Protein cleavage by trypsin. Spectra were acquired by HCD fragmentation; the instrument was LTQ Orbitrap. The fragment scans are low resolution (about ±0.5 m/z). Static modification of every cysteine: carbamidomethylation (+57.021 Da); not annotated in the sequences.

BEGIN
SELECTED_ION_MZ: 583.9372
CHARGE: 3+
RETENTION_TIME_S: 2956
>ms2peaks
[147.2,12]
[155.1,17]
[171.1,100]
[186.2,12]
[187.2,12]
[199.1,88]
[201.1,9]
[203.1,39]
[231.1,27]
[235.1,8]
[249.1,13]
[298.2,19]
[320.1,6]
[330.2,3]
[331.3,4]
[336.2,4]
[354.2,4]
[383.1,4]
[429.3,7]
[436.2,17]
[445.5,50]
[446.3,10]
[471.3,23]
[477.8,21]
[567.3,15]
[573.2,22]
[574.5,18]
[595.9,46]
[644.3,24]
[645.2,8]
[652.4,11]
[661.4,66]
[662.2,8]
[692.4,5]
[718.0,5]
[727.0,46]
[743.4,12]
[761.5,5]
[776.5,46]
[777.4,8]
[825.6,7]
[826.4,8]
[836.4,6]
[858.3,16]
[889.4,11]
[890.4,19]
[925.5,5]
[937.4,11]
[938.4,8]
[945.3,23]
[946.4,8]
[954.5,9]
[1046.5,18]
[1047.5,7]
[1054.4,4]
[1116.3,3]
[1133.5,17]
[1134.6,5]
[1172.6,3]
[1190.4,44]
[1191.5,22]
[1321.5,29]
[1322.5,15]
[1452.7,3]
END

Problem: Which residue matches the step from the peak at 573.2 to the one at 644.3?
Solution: The difference is 71.1, which corresponds to alanine (A), residue mass 71.0.

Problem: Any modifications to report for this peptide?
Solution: Negative.

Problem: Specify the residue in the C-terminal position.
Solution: The residue is lysine (K).

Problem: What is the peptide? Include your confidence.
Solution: VVVMMGSTSDVAHCEK [99%]

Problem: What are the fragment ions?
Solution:
* 147.2 = y1
* 171.1 = a2
* 199.1 = b2
* 298.2 = b3
* 429.3 = b4
* 436.2 = y3
* 567.3 = y10++
* 573.2 = y4
* 595.9 = y11++
* 644.3 = y5
* 645.2 = y5 isotope
* 652.4 = y12-H2O++
* 661.4 = y12++
* 718.0 = y13-H2O++
* 727.0 = y13++
* 743.4 = y6
* 776.5 = y14++
* 858.3 = y7
* 945.3 = y8
* 946.4 = y8 isotope
* 1046.5 = y9
* 1047.5 = y9 isotope
* 1116.3 = y10-NH3
* 1133.5 = y10
* 1134.6 = y10 isotope
* 1190.4 = y11
* 1191.5 = y11 isotope
* 1321.5 = y12
* 1322.5 = y12 isotope
* 1452.7 = y13

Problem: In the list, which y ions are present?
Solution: y1, y3, y4, y5, y6, y7, y8, y9, y10, y11, y12, y13 and y14.

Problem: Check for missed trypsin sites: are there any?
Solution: No, none.